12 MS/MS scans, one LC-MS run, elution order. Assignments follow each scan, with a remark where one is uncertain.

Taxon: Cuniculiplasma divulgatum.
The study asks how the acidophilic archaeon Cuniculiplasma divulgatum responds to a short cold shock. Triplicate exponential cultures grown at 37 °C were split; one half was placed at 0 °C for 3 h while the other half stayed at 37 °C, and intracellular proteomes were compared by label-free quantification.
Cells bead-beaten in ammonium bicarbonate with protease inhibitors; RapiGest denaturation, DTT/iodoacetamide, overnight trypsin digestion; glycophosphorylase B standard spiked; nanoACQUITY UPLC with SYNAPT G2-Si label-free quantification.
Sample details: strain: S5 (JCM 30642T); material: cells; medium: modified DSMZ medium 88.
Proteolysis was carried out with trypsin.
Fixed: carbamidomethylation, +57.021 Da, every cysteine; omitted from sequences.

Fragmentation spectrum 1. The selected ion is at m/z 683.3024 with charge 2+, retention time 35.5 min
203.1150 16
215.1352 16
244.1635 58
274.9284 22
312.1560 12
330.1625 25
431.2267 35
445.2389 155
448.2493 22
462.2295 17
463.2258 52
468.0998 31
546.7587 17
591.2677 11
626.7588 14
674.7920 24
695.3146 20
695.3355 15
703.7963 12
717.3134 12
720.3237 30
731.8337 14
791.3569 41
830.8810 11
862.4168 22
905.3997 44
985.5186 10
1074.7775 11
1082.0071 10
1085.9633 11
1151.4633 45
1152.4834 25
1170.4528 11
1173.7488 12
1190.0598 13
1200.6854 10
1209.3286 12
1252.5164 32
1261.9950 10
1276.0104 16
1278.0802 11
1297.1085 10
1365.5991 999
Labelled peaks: y5 at 591.2677; y6 +E at 720.3237; y7 +A at 791.3569; y8 +N at 905.3997; y10 +DM at 1151.4633; y11 +T at 1252.5164; y11++ at 626.7588; b2 +IT at 215.1352; b3 +D at 330.1625; b3-H2O at 312.1560; prec-NH3++ at 674.7920; prec at 1365.5991
Sequences that fit:
1) ITDMNAEDNSQK (90%)
Chemical formula: C53H88N16O24S
Cleavages seen: 7 of 11

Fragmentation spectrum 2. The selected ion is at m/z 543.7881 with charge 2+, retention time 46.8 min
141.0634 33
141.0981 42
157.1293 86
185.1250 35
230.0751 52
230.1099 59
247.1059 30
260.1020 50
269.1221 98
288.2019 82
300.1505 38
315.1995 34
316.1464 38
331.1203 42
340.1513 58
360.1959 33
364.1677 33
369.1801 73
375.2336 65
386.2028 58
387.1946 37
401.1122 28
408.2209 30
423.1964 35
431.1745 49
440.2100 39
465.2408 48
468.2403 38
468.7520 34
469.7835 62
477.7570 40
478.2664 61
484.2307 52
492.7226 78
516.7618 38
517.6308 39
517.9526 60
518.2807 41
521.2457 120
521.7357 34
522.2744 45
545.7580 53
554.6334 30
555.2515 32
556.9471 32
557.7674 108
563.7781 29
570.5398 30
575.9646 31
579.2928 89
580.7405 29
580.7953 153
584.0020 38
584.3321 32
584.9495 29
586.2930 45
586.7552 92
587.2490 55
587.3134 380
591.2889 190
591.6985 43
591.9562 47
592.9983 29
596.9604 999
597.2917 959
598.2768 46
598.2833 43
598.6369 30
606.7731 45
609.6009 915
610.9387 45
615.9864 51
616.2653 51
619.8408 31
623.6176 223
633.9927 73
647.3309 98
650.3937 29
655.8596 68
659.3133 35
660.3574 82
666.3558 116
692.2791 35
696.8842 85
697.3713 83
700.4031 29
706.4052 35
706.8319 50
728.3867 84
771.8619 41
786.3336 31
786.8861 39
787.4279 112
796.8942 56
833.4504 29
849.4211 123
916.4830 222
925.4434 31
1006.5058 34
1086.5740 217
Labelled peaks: y2 +IR at 288.2019; y3 +S at 375.2336; y5 +PD at 587.3134; y6 +L at 700.4031; y7 +S at 787.4279; y8 +E at 916.4830; b3 +AVE at 300.1505; b4 +S at 387.1946; b4-H2O at 369.1801; prec at 1086.5740
Sequences that fit:
1) AVESLPDSIR (90%)
Chemical formula: C46H79N13O17
Cleavages seen: 6 of 9

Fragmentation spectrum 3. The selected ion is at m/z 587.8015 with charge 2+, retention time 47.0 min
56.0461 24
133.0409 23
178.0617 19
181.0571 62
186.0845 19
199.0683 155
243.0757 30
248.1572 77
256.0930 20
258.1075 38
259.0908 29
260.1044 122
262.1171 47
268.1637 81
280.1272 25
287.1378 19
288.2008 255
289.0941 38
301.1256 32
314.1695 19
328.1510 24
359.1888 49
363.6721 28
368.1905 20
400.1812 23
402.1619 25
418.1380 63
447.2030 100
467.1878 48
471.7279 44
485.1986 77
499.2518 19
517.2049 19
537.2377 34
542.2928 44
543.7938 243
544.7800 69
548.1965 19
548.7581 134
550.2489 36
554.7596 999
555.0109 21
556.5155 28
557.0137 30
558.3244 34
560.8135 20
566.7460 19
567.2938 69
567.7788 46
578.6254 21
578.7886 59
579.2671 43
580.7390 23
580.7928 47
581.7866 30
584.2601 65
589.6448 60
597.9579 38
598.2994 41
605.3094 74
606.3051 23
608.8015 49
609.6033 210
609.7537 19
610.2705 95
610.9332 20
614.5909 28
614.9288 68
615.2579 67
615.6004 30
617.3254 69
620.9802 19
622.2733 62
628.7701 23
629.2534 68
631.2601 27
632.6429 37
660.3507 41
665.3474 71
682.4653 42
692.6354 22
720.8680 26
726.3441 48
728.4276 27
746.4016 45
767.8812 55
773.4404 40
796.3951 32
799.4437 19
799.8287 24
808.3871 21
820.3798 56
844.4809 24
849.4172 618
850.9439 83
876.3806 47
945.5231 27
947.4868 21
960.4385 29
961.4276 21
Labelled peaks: y6 at 660.3507; y7 +I at 773.4404; y8 +A at 844.4809; y9 +T at 945.5231; b4 at 402.1619; prec-H2O++ at 578.7886
Sequences that fit:
1) DNTAIAEVVKD (90%)
Chemical formula: C49H83N13O20
Cleavages seen: 4 of 10

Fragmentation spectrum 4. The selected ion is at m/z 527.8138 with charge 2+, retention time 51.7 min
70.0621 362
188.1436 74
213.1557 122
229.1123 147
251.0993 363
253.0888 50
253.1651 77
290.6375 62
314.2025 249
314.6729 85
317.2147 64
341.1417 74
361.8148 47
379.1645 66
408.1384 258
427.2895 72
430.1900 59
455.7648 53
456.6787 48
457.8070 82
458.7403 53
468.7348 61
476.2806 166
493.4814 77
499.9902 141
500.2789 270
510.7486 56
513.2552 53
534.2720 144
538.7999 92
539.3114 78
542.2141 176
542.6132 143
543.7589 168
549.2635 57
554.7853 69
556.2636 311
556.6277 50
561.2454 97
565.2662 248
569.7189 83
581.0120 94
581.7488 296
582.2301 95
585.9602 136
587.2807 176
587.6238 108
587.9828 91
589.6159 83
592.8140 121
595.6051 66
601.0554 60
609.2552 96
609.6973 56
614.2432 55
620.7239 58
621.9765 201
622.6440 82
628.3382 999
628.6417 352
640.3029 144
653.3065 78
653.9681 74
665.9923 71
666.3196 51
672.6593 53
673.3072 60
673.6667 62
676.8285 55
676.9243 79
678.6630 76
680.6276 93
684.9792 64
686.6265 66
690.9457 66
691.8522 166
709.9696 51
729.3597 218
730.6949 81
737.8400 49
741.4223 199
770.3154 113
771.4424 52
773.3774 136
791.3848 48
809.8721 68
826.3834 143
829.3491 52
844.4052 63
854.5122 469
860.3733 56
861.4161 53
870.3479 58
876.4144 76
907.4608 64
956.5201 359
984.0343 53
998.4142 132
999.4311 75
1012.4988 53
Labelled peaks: y5 at 628.3382; y5++ at 314.6729; y6 +I at 741.4223; y7 +L at 854.5122; b3 +TVL at 314.2025; b4 +I at 427.2895
Sequences that fit:
1) TVLIPENIR (90%)
Chemical formula: C47H83N13O14
Cleavages seen: 3 of 8

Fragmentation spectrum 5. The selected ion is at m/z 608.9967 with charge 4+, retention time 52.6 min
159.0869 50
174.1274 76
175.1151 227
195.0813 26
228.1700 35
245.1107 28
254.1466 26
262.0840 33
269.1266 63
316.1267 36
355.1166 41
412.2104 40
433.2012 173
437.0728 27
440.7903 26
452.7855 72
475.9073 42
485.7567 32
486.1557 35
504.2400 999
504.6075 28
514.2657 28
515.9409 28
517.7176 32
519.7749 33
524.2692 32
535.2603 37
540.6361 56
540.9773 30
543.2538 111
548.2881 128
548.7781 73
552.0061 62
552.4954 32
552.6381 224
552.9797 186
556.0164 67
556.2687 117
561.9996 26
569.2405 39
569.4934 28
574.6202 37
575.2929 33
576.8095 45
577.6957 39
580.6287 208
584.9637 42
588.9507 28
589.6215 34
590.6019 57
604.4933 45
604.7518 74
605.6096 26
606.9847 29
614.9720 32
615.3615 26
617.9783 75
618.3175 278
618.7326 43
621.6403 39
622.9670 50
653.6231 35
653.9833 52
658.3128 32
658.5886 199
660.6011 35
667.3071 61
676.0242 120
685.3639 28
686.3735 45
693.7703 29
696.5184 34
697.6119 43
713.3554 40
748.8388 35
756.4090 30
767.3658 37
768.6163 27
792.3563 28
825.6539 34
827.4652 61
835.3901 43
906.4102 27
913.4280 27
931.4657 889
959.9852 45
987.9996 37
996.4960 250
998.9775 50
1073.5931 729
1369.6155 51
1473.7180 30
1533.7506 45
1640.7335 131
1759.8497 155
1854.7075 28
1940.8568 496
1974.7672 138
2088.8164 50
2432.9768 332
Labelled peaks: y6 at 685.3639; y12++ at 748.8388; y13++ +S at 792.3563; y14 +G at 1640.7335; b3 +GHC at 355.1166; b4 +M at 486.1557; prec-H2O++++ at 604.4933; prec-NH3++++ at 604.7518; prec at 2432.9768
Sequences that fit:
1) GHCMFCGSETEWHELPNEGR (90%)
Chemical formula: C101H145N31O34S3
Cleavages seen: 6 of 19

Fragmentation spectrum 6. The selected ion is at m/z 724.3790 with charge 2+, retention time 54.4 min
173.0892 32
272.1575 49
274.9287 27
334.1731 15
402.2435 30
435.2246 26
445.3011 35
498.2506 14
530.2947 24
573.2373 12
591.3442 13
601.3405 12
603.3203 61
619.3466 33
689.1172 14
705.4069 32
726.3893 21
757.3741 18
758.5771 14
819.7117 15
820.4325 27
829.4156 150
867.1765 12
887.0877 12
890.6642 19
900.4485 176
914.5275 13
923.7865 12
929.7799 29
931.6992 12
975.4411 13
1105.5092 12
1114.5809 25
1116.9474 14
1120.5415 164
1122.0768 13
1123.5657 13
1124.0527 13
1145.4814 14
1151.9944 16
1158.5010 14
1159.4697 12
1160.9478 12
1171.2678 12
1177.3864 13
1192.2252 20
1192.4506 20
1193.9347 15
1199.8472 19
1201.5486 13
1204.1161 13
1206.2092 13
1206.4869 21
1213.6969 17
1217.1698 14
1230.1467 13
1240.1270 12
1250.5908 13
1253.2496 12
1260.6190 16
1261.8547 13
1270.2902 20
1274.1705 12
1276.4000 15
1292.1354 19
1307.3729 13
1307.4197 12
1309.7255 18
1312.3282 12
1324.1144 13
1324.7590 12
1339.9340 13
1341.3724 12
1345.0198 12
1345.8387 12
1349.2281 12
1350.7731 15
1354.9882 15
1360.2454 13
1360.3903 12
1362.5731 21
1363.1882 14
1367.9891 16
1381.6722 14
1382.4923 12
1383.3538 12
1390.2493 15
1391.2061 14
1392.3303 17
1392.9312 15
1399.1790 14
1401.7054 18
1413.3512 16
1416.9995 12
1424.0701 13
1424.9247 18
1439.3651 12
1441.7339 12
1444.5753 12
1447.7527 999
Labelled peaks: y5 at 603.3203; y7 +PE at 829.4156; y8 +A at 900.4485; y10 +TI at 1114.5809; b3 +LGY at 334.1731; b4 +T at 435.2246; b6 +IA at 619.3466; y11-NH3 at 1260.6190; b5-H2O at 530.2947; b6-H2O at 601.3405; prec at 1447.7527
Sequences that fit:
1) LGYTIAPEPVMEK (90%)
Chemical formula: C66H106N14O20S
Cleavages seen: 5 of 12

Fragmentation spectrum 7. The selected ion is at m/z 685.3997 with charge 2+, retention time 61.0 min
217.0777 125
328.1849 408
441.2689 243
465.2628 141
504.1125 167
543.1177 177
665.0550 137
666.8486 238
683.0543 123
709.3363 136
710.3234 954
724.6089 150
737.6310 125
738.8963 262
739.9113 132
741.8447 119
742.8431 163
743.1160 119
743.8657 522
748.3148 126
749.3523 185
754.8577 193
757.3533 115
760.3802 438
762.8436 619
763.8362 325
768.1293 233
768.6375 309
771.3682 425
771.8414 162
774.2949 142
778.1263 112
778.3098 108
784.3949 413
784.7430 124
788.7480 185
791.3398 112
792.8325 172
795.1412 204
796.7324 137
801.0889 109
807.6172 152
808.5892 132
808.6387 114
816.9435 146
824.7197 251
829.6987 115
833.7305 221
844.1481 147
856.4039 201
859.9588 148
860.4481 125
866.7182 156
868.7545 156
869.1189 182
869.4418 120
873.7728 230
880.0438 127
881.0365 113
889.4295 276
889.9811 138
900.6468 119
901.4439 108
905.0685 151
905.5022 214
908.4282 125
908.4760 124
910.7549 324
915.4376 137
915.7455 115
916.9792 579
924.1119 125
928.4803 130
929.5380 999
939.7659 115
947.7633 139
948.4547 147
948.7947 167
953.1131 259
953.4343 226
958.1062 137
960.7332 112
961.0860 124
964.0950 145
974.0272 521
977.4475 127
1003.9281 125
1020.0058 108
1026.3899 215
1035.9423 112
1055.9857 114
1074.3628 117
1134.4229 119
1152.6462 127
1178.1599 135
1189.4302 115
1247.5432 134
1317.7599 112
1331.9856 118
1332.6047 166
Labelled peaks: y9++ at 465.2628; b3 +LDV at 328.1849; b4 +I at 441.2689; b11 at 1152.6462
Sequences that fit:
1) LDVIPGTTLIEAK (90%)
Chemical formula: C62H108N14O20
Cleavages seen: 3 of 12

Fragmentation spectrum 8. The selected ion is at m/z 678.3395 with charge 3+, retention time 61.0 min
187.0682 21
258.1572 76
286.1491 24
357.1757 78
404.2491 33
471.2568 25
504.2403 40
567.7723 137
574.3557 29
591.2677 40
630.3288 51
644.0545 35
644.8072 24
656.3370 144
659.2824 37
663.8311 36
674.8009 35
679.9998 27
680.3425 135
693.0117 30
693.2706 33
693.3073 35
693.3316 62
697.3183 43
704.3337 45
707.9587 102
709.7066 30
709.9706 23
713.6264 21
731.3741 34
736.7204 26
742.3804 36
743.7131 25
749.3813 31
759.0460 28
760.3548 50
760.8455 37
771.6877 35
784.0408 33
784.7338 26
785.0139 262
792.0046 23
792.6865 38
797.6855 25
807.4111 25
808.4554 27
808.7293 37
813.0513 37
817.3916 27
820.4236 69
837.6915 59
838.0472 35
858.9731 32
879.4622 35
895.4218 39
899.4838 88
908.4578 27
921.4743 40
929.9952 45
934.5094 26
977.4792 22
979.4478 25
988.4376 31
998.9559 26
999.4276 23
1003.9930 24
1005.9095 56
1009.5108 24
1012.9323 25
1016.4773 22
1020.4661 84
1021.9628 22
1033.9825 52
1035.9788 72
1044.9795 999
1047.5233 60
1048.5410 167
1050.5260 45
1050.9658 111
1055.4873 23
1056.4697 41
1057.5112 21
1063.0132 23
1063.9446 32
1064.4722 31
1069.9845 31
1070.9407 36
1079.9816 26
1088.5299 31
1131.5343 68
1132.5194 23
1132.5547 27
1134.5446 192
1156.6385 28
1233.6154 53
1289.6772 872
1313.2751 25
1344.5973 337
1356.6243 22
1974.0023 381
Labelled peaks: y4 at 504.2403; y5 +S at 591.2677; y8 +AVF at 908.4578; y10 +PE at 1134.5446; y10++ at 567.7723; y11 +V at 1233.6154; b5 at 471.2568; b9 at 899.4838; y9-NH3 at 1020.4661
Sequences that fit:
1) VASNVDTIVPEAVFSDQNK (90%)
Chemical formula: C88H141N23O32
Cleavages seen: 6 of 18

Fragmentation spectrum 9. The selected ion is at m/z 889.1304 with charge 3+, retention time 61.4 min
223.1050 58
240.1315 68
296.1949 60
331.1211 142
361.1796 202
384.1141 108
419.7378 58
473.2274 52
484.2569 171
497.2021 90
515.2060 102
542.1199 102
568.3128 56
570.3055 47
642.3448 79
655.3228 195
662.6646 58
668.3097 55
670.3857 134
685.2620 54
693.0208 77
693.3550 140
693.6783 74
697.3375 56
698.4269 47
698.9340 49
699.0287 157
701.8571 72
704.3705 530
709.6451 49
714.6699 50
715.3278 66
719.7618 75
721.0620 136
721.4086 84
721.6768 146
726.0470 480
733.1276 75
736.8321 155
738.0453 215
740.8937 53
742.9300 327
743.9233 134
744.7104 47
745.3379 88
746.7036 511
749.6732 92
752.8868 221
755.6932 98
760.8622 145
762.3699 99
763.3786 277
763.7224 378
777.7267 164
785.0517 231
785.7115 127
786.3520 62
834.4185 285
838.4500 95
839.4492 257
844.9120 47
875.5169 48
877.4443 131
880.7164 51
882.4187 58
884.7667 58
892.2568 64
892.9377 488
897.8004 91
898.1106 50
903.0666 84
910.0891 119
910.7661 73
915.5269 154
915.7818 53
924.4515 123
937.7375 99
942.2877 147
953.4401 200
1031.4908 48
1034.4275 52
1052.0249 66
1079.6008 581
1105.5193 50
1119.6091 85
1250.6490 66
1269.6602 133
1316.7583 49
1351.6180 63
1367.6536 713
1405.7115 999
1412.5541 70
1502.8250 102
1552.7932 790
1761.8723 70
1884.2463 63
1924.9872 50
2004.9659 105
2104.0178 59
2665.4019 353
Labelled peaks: y17++ at 877.4443; b5 at 473.2274; b14 at 1250.6490; b6-H2O at 568.3128; b16-NH3 at 1405.7115
Sequences that fit:
1) NGSITIVGAVSPPGGDISEPVSQNTLR (60%)

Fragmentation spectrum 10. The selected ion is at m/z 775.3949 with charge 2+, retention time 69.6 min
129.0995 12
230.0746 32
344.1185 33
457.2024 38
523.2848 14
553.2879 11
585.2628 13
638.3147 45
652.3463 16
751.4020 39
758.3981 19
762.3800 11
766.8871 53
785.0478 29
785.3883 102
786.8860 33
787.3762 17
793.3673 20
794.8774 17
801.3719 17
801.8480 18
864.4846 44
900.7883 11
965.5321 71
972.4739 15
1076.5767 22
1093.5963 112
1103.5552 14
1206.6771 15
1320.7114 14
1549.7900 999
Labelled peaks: y4 at 523.2848; y5 +D at 638.3147; y6 +I at 751.4020; y7 +L at 864.4846; y8 +T at 965.5321; y9 +Q at 1093.5963; y10 +L at 1206.6771; y11 +N at 1320.7114; b2 +ND at 230.0746; b3 +N at 344.1185; b4 +L at 457.2024; b5 +Q at 585.2628; y9-NH3 at 1076.5767; y11-NH3++ at 652.3463; prec-NH3++ at 766.8871; prec at 1549.7900
Sequences that fit:
1) NDNLQTLIDNYVK (99%)
Chemical formula: C67H108N18O24
Cleavages seen: 8 of 12

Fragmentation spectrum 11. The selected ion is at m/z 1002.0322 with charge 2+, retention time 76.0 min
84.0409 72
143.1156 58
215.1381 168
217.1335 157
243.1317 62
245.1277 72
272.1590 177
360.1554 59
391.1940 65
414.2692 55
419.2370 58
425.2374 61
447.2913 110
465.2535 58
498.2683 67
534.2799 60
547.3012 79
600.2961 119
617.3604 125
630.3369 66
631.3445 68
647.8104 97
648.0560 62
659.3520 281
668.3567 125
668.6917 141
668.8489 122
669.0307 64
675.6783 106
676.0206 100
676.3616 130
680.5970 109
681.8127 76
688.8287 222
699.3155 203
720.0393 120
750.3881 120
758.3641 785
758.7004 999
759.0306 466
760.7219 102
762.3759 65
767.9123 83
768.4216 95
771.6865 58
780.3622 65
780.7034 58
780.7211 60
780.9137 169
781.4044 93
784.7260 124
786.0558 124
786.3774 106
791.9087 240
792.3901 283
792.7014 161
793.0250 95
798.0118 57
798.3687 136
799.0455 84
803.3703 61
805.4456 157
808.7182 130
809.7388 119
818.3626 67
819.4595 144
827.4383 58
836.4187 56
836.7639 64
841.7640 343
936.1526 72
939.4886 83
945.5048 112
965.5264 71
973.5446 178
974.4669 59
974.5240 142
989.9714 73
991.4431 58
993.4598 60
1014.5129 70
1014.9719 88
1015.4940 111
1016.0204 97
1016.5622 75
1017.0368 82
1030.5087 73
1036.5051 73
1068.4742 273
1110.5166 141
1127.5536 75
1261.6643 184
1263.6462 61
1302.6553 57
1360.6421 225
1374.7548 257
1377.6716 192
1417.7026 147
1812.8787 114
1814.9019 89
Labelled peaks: y3 +IMR at 419.2370; y4 +D at 534.2799; y8 at 1036.5051; y10 +IN at 1263.6462; y13++ +PVT at 780.9137; b2 +EL at 243.1317; y5-NH3 at 630.3369; b4-H2O at 425.2374; a2 at 215.1381
Sequences that fit:
1) ELTVPVTINQFNIDIMR (90%)
Chemical formula: C89H147N23O27S
Cleavages seen: 6 of 16

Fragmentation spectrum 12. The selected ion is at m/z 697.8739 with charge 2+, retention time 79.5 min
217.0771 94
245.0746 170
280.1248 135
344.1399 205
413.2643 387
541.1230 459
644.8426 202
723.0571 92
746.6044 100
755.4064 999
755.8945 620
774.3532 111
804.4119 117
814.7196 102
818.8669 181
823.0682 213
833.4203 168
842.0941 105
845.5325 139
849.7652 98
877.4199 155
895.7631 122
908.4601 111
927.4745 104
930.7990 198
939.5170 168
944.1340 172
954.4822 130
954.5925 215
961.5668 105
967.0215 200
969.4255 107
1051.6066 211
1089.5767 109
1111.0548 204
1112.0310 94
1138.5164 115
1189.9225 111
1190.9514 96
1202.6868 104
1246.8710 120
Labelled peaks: y9 at 1051.6066; b2 +DE at 245.0746; b3 +V at 344.1399; b9-H2O at 954.4822
Sequences that fit:
1) DEVLSSIIDYLK (60%)